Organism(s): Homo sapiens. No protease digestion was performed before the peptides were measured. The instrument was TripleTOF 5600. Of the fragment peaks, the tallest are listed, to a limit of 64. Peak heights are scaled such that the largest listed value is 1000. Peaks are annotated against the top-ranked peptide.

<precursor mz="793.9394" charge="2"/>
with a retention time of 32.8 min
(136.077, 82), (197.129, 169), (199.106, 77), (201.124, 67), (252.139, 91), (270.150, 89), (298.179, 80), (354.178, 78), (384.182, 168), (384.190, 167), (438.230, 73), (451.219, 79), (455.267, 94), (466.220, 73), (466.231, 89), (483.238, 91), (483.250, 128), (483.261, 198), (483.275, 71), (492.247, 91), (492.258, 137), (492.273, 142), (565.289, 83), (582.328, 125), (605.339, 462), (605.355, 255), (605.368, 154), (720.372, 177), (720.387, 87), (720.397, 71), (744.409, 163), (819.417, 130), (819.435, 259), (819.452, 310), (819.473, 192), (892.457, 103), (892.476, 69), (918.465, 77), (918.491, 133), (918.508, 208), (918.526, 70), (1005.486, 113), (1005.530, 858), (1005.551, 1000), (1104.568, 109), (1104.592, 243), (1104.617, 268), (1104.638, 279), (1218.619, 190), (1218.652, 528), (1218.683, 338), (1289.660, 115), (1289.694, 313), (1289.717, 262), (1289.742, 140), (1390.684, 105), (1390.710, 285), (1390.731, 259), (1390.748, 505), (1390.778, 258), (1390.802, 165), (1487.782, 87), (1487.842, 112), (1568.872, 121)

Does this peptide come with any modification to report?
No modification to report.

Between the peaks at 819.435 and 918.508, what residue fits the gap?
The spacing comes out at 99.073. That corresponds to valine (V), residue mass 99.068.

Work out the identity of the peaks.
mz,ion
492.258,y(4)
605.339,y(5)
720.372,y(6)
819.435,y(7)
918.508,y(8)
1005.530,y(9)
1104.617,y(10)
1218.652,y(11)
1289.694,y(12)
1390.731,y(13)
1487.782,y(14)
744.409,y(14)²⁺
197.129,b(2)
298.179,b(3)
483.261,b(5)
582.328,b(6)
466.231,b(5)-NH3
565.289,b(6)-NH3
455.267,a(5)
252.139,int. PTA-H2O
270.150,int. PTA
384.190,int. PTAN

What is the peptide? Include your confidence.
{"VPTANVSVVDLTCRL": "99%"}

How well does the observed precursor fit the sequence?
Against the calculated m/z of 793.9322, the error is +9.1 ppm.